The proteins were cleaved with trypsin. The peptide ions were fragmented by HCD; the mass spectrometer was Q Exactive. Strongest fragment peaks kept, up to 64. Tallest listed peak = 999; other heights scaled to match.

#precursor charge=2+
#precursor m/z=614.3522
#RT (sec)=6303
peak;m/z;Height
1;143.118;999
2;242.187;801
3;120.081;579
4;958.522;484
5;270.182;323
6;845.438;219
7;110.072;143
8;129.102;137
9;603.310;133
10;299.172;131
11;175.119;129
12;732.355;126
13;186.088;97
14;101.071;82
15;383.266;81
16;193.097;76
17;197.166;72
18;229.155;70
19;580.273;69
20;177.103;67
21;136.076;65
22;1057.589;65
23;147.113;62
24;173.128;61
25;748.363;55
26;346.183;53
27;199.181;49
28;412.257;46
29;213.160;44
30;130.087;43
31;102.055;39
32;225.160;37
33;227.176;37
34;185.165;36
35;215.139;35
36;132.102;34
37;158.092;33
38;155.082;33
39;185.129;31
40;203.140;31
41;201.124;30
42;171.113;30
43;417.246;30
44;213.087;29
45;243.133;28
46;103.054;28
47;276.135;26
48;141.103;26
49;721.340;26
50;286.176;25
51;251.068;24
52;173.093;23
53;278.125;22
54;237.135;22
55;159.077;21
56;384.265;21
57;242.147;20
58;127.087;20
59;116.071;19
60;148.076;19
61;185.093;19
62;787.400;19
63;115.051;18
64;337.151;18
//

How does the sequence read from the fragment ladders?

Given a precursor m/z of 614.3522 and a charge of 2+, the neutral mass equals 1226.690 Da.

y ions in order from the C-terminus, measured from water plus a proton (19.018):
y1 175.119: +156.101 = R
y3 417.246: +242.127 = a gap, perhaps E + L/I, or K + N
y ion 603.310: +186.064 = a gap, perhaps W, or A + D, or E + G
y ion 732.355: +129.045 = E
y ion 845.438: +113.083 = L/I
y ion 958.522: +113.084 = L/I
y ion 1057.589: +99.067 = V
From the last y ion to the whole peptide (MH+): 170.11 = L/I with the terminal +57.02

b ions in order from the N-terminus, measured from a proton (1.007):
b1 171.113: +170.106 = L/I with the terminal +57.02
b2 270.182: +99.069 = V
b3 383.266: +113.084 = L/I

These steps get as far as (cam)-LVLLE<gap 186.064><gap 242.127>R, leaving the gaps open. Leu and Ile weigh the same, so both are written L.

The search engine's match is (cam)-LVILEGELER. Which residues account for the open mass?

The gap of 186.064 is GE, calculated 186.064.
The gap of 242.127 is LE, calculated 242.127.
Peptide mass: 1226.687 Da (calculated).

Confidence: probable
Identified fragments:
175.12	y(1)
417.25	y(3)
603.31	y(5)
732.36	y(6)
845.44	y(7)
958.52	y(8)
1057.59	y(9)
171.11	b(1)
270.18	b(2)
383.27	b(3)
158.09	y(1)-NH3
143.12	a(1)
242.19	a(2)
185.17	VI-CO internal
199.18	IL-CO internal
213.16	VI internal
215.14	LE-CO internal
227.18	IL internal
243.13	LE internal
102.06	imm(E)